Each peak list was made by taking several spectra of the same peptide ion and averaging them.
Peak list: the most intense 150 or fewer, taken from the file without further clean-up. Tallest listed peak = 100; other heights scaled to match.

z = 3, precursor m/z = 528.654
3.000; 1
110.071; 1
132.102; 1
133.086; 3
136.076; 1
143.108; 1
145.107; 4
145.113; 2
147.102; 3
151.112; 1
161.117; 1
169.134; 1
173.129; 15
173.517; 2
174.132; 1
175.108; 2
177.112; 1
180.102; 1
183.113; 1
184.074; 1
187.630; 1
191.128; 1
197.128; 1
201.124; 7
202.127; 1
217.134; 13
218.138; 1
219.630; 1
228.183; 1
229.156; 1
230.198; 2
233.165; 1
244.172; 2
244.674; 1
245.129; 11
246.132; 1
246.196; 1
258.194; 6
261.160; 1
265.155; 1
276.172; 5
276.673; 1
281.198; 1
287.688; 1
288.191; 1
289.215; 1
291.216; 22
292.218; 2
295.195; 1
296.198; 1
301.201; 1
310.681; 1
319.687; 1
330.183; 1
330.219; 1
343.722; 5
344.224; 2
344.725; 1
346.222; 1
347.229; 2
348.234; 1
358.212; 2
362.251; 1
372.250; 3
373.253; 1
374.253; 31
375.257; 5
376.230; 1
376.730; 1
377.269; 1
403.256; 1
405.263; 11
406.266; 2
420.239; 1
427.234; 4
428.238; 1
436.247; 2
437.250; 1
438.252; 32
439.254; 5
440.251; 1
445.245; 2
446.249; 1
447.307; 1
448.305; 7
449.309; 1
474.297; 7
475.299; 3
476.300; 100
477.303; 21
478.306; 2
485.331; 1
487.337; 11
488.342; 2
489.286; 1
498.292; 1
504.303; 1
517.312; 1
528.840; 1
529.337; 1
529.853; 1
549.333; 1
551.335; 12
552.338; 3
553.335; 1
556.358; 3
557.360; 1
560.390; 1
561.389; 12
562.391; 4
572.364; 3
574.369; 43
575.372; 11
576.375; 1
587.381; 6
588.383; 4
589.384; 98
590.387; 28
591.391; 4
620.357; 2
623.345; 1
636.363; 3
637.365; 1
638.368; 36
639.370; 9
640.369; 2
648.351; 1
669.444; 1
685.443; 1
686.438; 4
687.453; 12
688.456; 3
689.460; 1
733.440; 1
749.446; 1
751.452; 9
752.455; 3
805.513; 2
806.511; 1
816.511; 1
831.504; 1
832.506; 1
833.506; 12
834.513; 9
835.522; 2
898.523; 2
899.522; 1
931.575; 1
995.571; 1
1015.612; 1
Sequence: (itraq4)-LFAIPFISLM(ox)K(itraq4)
Reliability: 0.99
Modifications: an iTRAQ 4-plex tag on the N-terminus, oxidation on M10 and an iTRAQ 4-plex tag on K11; Theoretical neutral mass: 1582.9400 Da; Intensity explained: 87%; Backbone bonds with an ion: 10 of 10
Ions assigned:
145.107  tag ion
173.129  internal IS-CO
174.132  internal IS-CO M+1
183.113  internal IS-H2O
187.630  y2-CH4SO(2+)
201.124  internal IS
202.127  internal IS M+1
217.134  internal PF-CO
218.138  internal PF-CO M+1
219.630  y2(2+)
230.198  a1
233.165  internal FI-CO
244.172  y3-CH4SO(2+)
244.674  y3-CH4SO(2+) M+1
245.129  internal PF
246.132  internal PF M+1
258.194  b1
261.160  internal FI
276.172  y3(2+)
276.673  y3(2+) M+1
287.688  y4-CH4SO(2+)
288.191  y4-CH4SO(2+) M+1
291.216  y1
292.218  y1 M+1
310.681  y4-H2O(2+)
319.687  y4(2+)
358.212  internal IPF
374.253  y2-CH4SO
375.257  y2-CH4SO M+1
376.230  y5(2+)
376.730  y5(2+) M+1
377.269  a2
405.263  b2
406.266  b2 M+1
420.239  y2-H2O
438.252  y2
439.254  y2 M+1
440.251  y2 M+2
445.245  internal PFIS
446.249  internal PFIS M+1
448.305  a3
449.309  a3 M+1
476.300  b3
477.303  b3 M+1
478.306  b3 M+2
487.337  y3-CH4SO
488.342  y3-CH4SO M+1
489.286  y7-H2O(2+)
498.292  y7(2+)
551.335  y3
552.338  y3 M+1
553.335  y3 M+2
561.389  a4
562.391  a4 M+1
574.369  y4-CH4SO
575.372  y4-CH4SO M+1
576.375  y4-CH4SO M+2
589.384  b4
590.387  b4 M+1
591.391  b4 M+2
620.357  y4-H2O
638.368  y4
639.370  y4 M+1
640.369  y4 M+2
686.438  b5
687.453  y5-CH4SO
688.456  y5-CH4SO M+1
689.460  y5-CH4SO M+2
733.440  y5-H2O
751.452  y5
752.455  y5 M+1
805.513  a6
806.511  a6 M+1
833.506  b6
834.513  y6-CH4SO
835.522  y6-CH4SO M+1
898.523  y6
899.522  y6 M+1
931.575  y7-CH4SO
995.571  y7
1015.612  b8-H2O

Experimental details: The sample was taken from Plasmodium falciparum. Method used for fragmentation: HCD.